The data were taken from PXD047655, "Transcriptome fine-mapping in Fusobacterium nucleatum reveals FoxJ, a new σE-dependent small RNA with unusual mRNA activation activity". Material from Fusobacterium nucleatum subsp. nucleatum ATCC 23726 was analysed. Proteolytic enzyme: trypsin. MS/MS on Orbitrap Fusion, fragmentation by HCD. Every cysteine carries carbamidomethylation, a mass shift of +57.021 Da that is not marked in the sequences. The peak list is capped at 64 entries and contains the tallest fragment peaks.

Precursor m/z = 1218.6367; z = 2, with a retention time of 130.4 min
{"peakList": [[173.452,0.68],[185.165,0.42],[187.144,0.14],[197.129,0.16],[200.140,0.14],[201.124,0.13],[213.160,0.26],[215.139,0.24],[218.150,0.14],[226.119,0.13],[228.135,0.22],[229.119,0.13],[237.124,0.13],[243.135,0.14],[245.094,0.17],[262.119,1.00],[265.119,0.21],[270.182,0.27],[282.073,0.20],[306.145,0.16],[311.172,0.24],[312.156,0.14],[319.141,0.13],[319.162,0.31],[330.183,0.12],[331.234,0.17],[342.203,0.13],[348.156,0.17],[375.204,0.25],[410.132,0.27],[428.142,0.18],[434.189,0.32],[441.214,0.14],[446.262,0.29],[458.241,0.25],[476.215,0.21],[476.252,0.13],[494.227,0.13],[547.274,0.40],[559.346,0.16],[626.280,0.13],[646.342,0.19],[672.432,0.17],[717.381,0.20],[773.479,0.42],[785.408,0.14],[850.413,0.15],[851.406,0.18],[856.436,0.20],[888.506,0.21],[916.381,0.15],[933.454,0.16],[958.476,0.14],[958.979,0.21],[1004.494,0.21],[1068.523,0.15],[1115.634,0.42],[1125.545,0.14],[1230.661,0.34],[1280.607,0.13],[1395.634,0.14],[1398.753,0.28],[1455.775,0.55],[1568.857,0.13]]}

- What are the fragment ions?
  218.150 y2 +AK, 331.234 y3 +L, 446.262 y4 +D, 559.346 y5 +L, 672.432 y6 +L, 773.479 y7 +T, 888.506 y8 +D, 1115.634 y10 +NL, 1230.661 y11 +N[Deamidated], 1398.753 y13 +PA, 1455.775 y14 +G, 1568.857 y15 +I, 262.119 b2 +FN, 375.204 b3 +I, 476.252 b4 +T, 200.140 y2-H2O, 201.124 y2-NH3, 245.094 b2-NH3, 458.241 b4-H2O, 850.413 b8-H2O, 226.119 int(GPA), 342.203 int(LLD), 626.280 int(PAN[Deamidated]NLD)

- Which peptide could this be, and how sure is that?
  {"FNITYTGAIGPAN[Deamidated]NLDTLLDLAK": "fairly confident"}